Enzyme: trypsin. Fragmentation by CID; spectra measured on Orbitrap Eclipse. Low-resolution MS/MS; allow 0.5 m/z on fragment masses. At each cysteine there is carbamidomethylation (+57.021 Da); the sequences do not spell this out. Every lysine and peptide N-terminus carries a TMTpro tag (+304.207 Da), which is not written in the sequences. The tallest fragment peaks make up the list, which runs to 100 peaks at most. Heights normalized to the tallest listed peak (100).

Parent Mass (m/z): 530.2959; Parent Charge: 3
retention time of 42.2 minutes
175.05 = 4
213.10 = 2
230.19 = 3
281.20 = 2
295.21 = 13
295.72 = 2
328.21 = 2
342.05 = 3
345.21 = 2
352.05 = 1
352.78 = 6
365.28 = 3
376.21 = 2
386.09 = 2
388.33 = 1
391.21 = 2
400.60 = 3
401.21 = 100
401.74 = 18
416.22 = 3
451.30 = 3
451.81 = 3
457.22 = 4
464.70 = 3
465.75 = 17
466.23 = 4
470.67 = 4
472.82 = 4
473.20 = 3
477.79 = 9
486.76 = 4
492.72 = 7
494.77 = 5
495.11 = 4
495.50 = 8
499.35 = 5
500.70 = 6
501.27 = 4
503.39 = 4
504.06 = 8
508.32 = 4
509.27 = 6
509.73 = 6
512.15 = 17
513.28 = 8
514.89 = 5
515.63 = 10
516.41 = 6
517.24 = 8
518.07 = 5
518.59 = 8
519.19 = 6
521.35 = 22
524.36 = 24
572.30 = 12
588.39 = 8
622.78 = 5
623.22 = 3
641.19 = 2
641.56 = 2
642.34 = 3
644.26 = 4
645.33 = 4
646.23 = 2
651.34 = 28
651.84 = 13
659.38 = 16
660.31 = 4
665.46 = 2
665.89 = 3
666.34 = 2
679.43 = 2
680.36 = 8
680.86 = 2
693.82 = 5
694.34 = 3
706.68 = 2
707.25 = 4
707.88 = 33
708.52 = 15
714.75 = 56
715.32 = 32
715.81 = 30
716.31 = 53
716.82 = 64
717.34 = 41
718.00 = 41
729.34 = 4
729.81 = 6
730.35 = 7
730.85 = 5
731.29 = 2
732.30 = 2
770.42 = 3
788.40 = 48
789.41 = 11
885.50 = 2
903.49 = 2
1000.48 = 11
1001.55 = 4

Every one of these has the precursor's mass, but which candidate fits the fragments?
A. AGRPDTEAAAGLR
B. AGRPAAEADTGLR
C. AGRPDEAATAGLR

Option: C; peptide: AGRPDEAATAGLR.

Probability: 0.99
Ions assigned:
- 175.05: y1+
- 416.22: y4+
- 517.24: y5+
- 588.39: y6+
- 659.38: y7+
- 788.40: y8+
- 903.49: y9+
- 1000.48: y10+
- 376.21: b1+
- 401.21: b5++
- 465.75: b6++
- 651.34: b11++
- 707.88: b12++
- 572.30: b3-NH3+
- 524.36: precursor-H2O+++
- 660.31: y7+ 13C
- 789.41: y8+ 13C